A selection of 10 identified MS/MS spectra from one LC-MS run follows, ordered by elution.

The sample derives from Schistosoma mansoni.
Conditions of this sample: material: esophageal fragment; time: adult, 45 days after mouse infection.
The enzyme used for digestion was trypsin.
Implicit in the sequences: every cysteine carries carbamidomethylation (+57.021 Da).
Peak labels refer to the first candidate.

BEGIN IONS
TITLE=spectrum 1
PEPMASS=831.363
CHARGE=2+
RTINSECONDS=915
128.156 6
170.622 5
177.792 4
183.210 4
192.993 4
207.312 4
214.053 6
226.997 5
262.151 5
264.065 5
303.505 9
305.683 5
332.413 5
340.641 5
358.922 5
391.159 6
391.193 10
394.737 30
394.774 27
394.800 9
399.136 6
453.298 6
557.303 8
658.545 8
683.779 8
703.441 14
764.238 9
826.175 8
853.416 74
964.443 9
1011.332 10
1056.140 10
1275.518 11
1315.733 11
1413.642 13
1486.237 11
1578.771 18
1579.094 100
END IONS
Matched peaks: y2 = 262.151, y3 = 391.193, y7 = 853.416, y13 = 1413.642, y8-NH3 = 964.443
Suggested sequence: TM[Oxidation]GSSNSQPEHVESR
Reliability: 90%
Backbone bonds with an ion: 4 of 14 | Precursor neutral mass: 1660.711 Da | Order not fixed by the main ion series: T1-M2, G3-Q8, P9-V12, S14-R15

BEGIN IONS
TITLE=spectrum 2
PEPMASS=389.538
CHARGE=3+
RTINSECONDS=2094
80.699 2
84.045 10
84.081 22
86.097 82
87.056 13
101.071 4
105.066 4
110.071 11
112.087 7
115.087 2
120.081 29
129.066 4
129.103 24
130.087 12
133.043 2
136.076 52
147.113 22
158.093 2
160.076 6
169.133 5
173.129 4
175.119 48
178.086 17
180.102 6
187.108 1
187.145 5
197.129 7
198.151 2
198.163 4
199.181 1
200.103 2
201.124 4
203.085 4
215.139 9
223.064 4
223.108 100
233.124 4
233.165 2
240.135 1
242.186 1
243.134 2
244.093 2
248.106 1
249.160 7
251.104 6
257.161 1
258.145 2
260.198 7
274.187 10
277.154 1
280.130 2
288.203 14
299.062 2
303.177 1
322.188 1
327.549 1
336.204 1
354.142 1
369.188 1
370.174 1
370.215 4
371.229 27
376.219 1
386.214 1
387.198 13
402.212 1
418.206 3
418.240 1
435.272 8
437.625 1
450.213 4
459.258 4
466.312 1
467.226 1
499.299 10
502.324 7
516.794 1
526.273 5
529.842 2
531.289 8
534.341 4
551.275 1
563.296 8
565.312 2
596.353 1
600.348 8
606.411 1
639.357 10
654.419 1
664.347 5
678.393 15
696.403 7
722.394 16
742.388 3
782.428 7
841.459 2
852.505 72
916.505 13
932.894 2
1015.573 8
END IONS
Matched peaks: y1 = 175.119, y3 = 387.198, y6(2+) = 402.212, y7 = 916.505, b2 = 251.104, y1-NH3 = 158.093, y3-H2O = 369.188, y3-NH3 = 370.174, y4-NH3 = 526.273, y5-NH3 = 639.357, y6-CH4SO(2+) = 370.215, y7-CH4SO = 852.505, y8-CH4SO = 1015.573, y8-H2O(2+) = 531.289, a2 = 223.108, L/I immonium = 86.097, R-NH3 immonium = 112.087, Y immonium = 136.076
Suggested sequence: SYLM[Oxidation]LRPDR
Reliability: 90%
Backbone bonds with an ion: 4 of 8 | Precursor neutral mass: 1165.592 Da | Order not fixed by the main ion series: S1-Y2, M4-R6, P7-D8

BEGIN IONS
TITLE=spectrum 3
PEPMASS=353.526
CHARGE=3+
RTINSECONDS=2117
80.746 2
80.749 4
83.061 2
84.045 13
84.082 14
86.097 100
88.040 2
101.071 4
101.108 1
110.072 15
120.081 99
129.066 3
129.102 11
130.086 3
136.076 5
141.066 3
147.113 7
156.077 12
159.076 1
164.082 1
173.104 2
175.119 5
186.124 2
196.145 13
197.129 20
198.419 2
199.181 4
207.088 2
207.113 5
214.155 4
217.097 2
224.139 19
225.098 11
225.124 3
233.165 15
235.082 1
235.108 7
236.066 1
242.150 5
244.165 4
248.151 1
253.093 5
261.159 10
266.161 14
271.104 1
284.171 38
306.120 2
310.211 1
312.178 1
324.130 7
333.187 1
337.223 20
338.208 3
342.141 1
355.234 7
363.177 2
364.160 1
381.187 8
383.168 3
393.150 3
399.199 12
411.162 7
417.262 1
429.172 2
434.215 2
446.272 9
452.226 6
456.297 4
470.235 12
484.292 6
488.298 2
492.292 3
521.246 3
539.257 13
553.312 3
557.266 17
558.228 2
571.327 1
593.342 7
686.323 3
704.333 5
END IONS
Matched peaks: y1 = 147.113, y2 = 284.171, y3 = 399.199, y4 = 470.235, y5 = 557.266, y6 = 704.333, b2 = 242.150, b3 = 355.234, y1-H2O = 129.102, y1-NH3 = 130.086, y2-H2O = 266.161, y3-H2O = 381.187, y4-H2O = 452.226, y5-H2O = 539.257, y6-H2O = 686.323, b2-H2O = 224.139, b2-NH3 = 225.124, b3-H2O = 337.223, b3-NH3 = 338.208, b4-H2O = 484.292, b5-H2O = 571.327, a1 = 101.071, a2 = 214.155, int SA-H2O = 141.066, int SA = 159.076, int FS-CO = 207.113, int FS-H2O = 217.097, int DH-CO = 225.098, int LF-CO = 233.165, int FS = 235.108, int DH = 253.093, int LF = 261.159, int ADH = 324.130, int SADH = 411.162, Q-NH3 immonium = 84.045, K-NH3 immonium = 84.082, L/I immonium = 86.097, D immonium = 88.040, K immonium = 101.108, H immonium = 110.072, F immonium = 120.081
Suggested sequence: QLLFSADHK
Reliability: 99%
Backbone bonds with an ion: 7 of 8 | Precursor neutral mass: 1057.556 Da | Order not fixed by the main ion series: Q1-L2

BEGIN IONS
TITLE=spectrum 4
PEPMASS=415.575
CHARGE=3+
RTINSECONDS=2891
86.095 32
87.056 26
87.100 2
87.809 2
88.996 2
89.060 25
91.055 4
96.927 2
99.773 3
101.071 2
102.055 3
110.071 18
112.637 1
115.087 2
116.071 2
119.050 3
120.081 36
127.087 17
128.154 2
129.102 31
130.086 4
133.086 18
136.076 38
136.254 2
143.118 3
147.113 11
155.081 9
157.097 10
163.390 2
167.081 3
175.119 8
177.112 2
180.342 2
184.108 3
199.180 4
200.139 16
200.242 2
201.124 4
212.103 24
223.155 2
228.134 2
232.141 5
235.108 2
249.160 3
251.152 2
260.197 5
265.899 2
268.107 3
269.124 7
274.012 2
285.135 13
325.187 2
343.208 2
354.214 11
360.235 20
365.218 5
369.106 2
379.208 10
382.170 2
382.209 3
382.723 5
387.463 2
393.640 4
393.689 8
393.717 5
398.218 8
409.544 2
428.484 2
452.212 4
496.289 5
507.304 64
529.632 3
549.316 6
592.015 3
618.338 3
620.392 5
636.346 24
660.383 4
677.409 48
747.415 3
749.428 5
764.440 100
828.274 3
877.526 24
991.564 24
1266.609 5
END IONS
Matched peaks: y1 = 147.113, y3 = 360.235, y4 = 507.304, y5 = 620.392, y6 = 677.409, y7 = 764.440, y7(2+) = 382.723, y8 = 877.526, y9 = 991.564, y9(2+) = 496.289, b2 = 157.097, y1-NH3 = 130.086, y3-NH3 = 343.208, y6-NH3 = 660.383, y7-NH3 = 747.415, a2 = 129.102, int GP-CO = 127.087, int GP = 155.081, int PN-CO = 184.108, int NL-CO = 200.139, int LS = 201.124, int PN = 212.103, int NL = 228.134, int GPN = 269.124, int PNL = 325.187, int GPNL = 382.209, L/I immonium = 86.095, N immonium = 87.056, F immonium = 120.081
Suggested sequence: VGPNLSGLFGRK
Reliability: 99%
Backbone bonds with an ion: 9 of 11 | Precursor neutral mass: 1243.703 Da | Order not fixed by the main ion series: V1-G2, G10-R11

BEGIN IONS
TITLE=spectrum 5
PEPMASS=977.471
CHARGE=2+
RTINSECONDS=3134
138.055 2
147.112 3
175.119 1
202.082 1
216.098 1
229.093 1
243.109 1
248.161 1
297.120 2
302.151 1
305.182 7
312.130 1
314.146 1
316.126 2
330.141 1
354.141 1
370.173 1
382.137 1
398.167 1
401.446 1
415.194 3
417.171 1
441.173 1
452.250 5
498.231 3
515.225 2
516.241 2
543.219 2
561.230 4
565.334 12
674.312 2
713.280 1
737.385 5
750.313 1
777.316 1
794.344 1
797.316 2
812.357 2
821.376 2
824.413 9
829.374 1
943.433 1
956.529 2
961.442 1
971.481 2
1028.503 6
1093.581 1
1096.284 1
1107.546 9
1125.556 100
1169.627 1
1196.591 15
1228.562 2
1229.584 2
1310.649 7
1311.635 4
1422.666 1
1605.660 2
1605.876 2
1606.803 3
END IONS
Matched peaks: y1 = 147.112, y2 = 248.161, y3 = 305.182, y4 = 452.250, y5 = 565.334, y7 = 737.385, y8 = 824.413, y9 = 971.481, y10 = 1028.503, y11 = 1125.556, y12 = 1196.591, y13 = 1310.649, b4 = 415.194, b5 = 516.241, b8 = 829.374, y11-H2O = 1107.546, b4-NH3 = 398.167, b5-H2O = 498.231, b8-NH3 = 812.357, int SN = 202.082, int NT = 216.098, int NN = 229.093, int QN = 243.109, int PGF = 302.151, int NNT-H2O = 312.130, int QNA = 314.146, int SNN = 316.126, int NNT = 330.141, int SNNT = 417.171, int PGFSGD = 561.230
Suggested sequence: VSNNTQNAPGFSGDLFGTK
Reliability: 99%
Backbone bonds with an ion: 14 of 18 | Precursor neutral mass: 1952.927 Da | Order not fixed by the main ion series: V1-N4, G13-D14

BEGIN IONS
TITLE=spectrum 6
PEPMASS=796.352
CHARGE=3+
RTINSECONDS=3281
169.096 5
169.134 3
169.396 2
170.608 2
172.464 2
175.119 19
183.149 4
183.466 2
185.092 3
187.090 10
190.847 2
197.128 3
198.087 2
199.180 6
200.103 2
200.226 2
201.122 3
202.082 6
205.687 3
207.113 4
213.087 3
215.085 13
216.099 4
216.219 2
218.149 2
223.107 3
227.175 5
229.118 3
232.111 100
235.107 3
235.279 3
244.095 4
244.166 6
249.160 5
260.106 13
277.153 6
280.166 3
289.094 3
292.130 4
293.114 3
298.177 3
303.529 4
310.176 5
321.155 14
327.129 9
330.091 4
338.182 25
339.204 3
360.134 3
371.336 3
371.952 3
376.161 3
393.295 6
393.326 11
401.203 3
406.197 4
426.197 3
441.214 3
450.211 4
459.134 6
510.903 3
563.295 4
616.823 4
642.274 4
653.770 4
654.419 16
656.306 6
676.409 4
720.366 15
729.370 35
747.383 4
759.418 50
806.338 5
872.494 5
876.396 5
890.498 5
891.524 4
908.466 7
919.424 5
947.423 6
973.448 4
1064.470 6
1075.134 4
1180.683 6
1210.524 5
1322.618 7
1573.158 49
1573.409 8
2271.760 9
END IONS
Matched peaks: y2 = 310.176, y3 = 441.214, y5 = 656.306, y7 = 876.396, y8 = 947.423, y11 = 1322.618, y18(2+) = 1064.470, b2 = 260.106, a2 = 232.111, int DAG = 244.095, int AGY = 292.130, int PDN = 327.129, int VPDN = 426.197
Suggested sequence: CVPDNVQDHLFDAGYSQMYK
Reliability: 90%
Backbone bonds with an ion: 7 of 19 | Precursor neutral mass: 2386.034 Da | Order not fixed by the main ion series: C1-V2, P3-H9, L10-D12, G14-Y15, S16-Q17, Y19-K20

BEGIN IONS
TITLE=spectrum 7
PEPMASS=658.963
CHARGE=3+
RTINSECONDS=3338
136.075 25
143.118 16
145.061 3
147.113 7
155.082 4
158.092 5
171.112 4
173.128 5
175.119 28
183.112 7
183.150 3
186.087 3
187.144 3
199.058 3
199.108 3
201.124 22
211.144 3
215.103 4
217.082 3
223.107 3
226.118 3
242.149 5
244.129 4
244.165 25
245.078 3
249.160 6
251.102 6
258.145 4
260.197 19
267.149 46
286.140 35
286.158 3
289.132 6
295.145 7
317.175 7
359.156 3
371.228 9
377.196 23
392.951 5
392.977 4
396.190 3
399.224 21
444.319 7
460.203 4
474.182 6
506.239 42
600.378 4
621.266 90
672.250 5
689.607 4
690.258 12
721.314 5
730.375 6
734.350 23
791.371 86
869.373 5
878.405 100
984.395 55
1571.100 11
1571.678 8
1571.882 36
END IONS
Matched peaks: y1 = 175.119, y3 = 377.196, y4 = 506.239, y5 = 621.266, y6 = 734.350, y7 = 791.371, y8 = 878.405, b2 = 295.145, b3 = 396.190, b7 = 869.373, b8 = 984.395, y1-NH3 = 158.092, y2-NH3 = 289.132, a2 = 267.149, int GL-CO = 143.118, int SG = 145.061, int GL = 171.112, int IS-CO = 173.128, int IS-H2O = 183.112, int IS = 201.124, int TD = 217.082, int DK = 244.129, int DE = 245.078, int ISG = 258.145, int GLD = 286.140, int DKD = 359.156, int ISGL = 371.228, int TDKD = 460.203, int DKDD = 474.182
Suggested sequence: FFTDKDDDISGLDEAMR
Reliability: 99%
Backbone bonds with an ion: 11 of 16 | Precursor neutral mass: 1973.867 Da | Order not fixed by the main ion series: D4-D7, A15-M16

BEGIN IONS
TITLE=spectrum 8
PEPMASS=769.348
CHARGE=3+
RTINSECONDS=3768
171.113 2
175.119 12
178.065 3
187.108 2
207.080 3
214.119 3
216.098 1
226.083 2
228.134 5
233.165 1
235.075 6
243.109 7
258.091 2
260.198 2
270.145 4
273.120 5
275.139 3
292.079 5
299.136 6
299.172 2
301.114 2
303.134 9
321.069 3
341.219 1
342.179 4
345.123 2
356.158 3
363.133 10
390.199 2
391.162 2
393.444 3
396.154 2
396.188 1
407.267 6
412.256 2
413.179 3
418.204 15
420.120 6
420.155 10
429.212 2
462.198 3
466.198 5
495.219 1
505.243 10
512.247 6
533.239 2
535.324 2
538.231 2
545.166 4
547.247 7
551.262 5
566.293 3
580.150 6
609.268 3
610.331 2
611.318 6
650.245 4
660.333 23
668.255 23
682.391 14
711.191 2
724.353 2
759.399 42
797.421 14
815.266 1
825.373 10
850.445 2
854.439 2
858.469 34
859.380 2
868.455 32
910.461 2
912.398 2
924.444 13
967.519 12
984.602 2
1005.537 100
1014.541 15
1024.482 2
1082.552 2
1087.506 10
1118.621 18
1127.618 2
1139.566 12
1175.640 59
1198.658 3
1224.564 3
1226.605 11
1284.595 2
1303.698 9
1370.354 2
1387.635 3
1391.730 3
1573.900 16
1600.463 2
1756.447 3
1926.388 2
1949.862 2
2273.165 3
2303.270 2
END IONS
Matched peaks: y2 = 260.198, y3 = 407.267, y4 = 535.324, y5 = 682.391, y6 = 797.421, y7 = 868.455, y8 = 967.519, y9 = 1082.552, y10 = 1139.566, y11 = 1226.605, b2 = 214.119, b3 = 342.179, b4 = 429.212, y7-H2O = 850.445, b5-H2O = 512.247, b6-H2O = 611.318
Suggested sequence: VNQSTVMCCSGDVADFQFLK
Reliability: 99%
Backbone bonds with an ion: 13 of 19 | Precursor neutral mass: 2305.022 Da | Order not fixed by the main ion series: V1-N2, T5-C9, L19-K20
Probable second peptide in the scan: M[Oxidation]SQGIFVVLEGADR, 2+, precursor 769.39. Ions: y1 = 175.119, b2 = 235.075, b3 = 363.133, y4 = 418.204, b4 = 420.155, b5 = 533.239, y5 = 547.247, y6 = 660.333, y7 = 759.399, y8 = 858.469, y9 = 1005.537, y10 = 1118.621, y11 = 1175.640, y12 = 1303.698

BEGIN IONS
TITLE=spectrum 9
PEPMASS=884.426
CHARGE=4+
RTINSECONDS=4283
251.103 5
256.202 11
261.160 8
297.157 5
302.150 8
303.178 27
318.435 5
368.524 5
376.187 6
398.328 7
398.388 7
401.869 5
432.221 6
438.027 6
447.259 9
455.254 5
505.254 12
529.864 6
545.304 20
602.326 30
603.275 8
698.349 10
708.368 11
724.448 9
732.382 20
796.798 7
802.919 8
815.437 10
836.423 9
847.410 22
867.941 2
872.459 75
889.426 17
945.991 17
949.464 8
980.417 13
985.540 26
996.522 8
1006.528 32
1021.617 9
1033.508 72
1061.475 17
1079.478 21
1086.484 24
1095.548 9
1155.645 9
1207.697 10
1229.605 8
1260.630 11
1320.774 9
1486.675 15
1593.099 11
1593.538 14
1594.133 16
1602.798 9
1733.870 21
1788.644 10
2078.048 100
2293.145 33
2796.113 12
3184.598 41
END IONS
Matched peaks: y2 = 303.178, y3 = 432.221, y4 = 545.304, y5 = 708.368, y6 = 836.423, y8 = 1006.528, y13(2+) = 802.919, y14 = 1733.870, y18 = 2078.048, y20 = 2293.145, b2 = 261.160, b3 = 376.187, b10 = 980.417, b11 = 1079.478, b11-H2O = 1061.475, b28-H2O(2+) = 1486.675
Suggested sequence: FLDSCGGSVGVYSQSTGVEVVREDVAQYIEQR
Reliability: 90%
Backbone bonds with an ion: 14 of 31 | Precursor neutral mass: 3533.675 Da | Order not fixed by the main ion series: F1-L2, S4-G10, S13-Q14, S15-V18, V20-D24, V25-A26, Q31-R32
Probable second peptide in the scan: VGRGLQIPLSWIPGRDGFCPAGAVSVDNICVAR, 4+, precursor 885.21. Ions: y4 = 505.254, b7 = 724.448, y6 = 732.382, y7 = 847.410, b10 = 1021.617, y9 = 1033.508, b11 = 1207.697, y12 = 1260.630, b12 = 1320.774

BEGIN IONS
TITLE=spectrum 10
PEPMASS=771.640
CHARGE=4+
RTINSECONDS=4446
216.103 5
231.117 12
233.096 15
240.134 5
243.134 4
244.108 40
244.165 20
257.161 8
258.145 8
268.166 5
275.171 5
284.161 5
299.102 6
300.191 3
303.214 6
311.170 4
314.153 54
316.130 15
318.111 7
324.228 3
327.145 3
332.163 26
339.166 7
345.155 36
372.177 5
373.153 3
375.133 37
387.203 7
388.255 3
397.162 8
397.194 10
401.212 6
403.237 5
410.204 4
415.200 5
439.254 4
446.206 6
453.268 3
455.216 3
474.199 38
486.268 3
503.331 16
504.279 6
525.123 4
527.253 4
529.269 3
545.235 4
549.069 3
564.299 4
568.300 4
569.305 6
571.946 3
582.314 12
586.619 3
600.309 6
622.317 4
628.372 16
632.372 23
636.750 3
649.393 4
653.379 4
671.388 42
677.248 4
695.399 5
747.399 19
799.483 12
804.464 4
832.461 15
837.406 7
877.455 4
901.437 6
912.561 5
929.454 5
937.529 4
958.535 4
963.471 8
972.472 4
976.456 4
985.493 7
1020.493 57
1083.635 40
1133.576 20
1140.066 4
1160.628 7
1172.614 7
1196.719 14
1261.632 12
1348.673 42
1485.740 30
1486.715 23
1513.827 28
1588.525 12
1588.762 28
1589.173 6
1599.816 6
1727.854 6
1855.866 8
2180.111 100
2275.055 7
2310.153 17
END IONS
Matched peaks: y2 = 303.214, y4 = 503.331, y5 = 632.372, y6 = 747.399, y8 = 963.471, y9 = 1020.493, y10 = 1133.576, y11 = 1261.632, y12 = 1348.673, y15 = 1727.854, y17(2+) = 985.493, y19 = 2180.111, b3 = 332.163, b13 = 1485.740, y11-H2O(2+) = 622.317, b3-H2O = 314.153, int VTG-H2O = 240.134, int VTG = 258.145, int PIL = 324.228, int TGW-H2O = 327.145, int TGW = 345.155, int LEE = 372.177, int GWE = 373.153, int EPIL = 453.268, int TGWE = 474.199, int ESLR = 486.268, int PILEE = 582.314, int PILEEL = 695.399
Suggested sequence: VTMVTGWEPILEELHSQLGSEDESLRK
Reliability: 99%
Backbone bonds with an ion: 14 of 26 | Precursor neutral mass: 3082.531 Da | Order not fixed by the main ion series: V1-M3, V4-E8, P9-I10, L11-E12, L14-H15, S20-E21, S24-L25, R26-K27